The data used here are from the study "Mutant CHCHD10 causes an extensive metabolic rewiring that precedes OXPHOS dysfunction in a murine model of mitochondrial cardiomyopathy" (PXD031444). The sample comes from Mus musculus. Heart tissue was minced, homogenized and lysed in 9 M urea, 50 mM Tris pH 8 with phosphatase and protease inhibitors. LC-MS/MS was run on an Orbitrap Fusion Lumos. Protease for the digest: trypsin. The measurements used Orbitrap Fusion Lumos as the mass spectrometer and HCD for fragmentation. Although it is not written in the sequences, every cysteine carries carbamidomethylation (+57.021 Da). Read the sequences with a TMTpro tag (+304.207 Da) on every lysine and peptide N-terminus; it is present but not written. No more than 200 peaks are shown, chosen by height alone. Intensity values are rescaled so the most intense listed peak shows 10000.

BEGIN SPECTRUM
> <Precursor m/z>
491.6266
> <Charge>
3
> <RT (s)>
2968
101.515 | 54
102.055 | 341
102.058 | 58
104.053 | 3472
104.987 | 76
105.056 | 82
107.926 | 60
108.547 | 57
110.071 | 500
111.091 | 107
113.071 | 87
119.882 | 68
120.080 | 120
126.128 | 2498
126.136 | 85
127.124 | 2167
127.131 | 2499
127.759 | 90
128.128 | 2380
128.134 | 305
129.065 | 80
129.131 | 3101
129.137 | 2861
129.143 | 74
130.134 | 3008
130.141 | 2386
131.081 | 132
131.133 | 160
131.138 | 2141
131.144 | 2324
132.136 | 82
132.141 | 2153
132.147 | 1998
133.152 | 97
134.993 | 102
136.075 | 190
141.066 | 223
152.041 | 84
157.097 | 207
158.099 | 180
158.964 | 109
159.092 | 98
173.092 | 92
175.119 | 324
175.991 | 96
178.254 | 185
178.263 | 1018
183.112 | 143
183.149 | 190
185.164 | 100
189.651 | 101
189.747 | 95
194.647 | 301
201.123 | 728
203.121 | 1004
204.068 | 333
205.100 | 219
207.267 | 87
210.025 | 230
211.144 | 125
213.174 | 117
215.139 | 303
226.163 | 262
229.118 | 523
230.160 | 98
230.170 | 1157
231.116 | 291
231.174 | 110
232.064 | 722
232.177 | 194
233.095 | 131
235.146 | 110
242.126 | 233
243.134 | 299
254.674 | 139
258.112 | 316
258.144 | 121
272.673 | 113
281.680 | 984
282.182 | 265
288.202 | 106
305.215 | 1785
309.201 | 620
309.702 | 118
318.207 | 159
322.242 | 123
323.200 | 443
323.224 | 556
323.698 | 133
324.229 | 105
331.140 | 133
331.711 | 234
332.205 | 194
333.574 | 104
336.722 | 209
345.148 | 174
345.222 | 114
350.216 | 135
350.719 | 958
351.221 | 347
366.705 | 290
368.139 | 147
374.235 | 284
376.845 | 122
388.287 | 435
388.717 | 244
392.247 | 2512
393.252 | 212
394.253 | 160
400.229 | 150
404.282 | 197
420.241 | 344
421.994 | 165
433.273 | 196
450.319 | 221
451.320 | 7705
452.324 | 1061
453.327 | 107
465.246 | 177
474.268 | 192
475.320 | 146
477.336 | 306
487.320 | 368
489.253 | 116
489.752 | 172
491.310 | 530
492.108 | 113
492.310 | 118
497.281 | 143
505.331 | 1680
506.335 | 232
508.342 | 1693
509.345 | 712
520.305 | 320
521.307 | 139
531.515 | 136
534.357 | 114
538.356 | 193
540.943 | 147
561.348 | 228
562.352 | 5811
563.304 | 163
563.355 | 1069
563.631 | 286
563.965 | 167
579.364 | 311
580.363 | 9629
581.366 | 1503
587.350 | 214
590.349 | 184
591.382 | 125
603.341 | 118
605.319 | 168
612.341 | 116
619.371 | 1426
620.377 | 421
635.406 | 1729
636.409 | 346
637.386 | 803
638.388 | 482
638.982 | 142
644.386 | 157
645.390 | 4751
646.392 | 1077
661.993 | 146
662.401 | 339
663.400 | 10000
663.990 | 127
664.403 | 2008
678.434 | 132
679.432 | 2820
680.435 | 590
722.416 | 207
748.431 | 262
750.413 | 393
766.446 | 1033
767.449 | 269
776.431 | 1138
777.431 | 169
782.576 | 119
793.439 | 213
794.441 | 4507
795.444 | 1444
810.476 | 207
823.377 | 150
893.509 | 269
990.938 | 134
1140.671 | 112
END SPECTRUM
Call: SIGTMVEK (99%)
Mods: only the fixed ones
Mass error: +1.0 ppm
Bond coverage: 7 of 7
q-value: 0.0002
Observed mass: 1471.858 Da
Order taken from the database: none
Assigned peaks: imm(E) = 102.055 | imm(M) = 104.053 | imm(M) isotope = 105.056 | reporter = 126.128 | reporter = 126.136 | reporter = 127.124 | reporter = 127.131 | reporter = 128.128 | reporter = 128.134 | reporter = 129.131 | reporter = 129.137 | reporter = 129.143 | reporter = 130.134 | reporter = 130.141 | reporter = 131.133 | reporter = 131.138 | reporter = 131.144 | reporter = 132.136 | reporter = 132.141 | reporter = 132.147 | reporter = 133.152 | internal VE-CO = 201.123 | internal MV-CO = 203.121 | internal TM-CO = 205.100 | y1 2+ = 226.163 | internal VE = 229.118 | internal MV = 231.116 | internal TM = 233.095 | y2-H2O 2+ = 281.680 | y2-H2O 2+ isotope = 282.182 | whole tag = 305.215 | b1 = 392.247 | b1 isotope = 393.252 | y1 = 451.320 | y1 isotope = 452.324 | y1 2nd isotope = 453.327 | a2 = 477.336 | b2-H2O = 487.320 | b2 = 505.331 | b2 isotope = 506.335 | a3 = 534.357 | b3 = 562.352 | b3 isotope = 563.355 | y2 = 580.363 | y2 isotope = 581.366 | a4 = 635.406 | a4 isotope = 636.409 | b4-H2O = 645.390 | b4-H2O isotope = 646.392 | y3-NH3 = 662.401 | b4 = 663.400 | b4 isotope = 664.403 | y3 = 679.432 | y3 isotope = 680.435 | a5 = 766.446 | a5 isotope = 767.449 | b5-H2O = 776.431 | b5-H2O isotope = 777.431 | y4-NH3 = 793.439 | b5 = 794.441 | b5 isotope = 795.444 | y4 = 810.476 | b6 = 893.509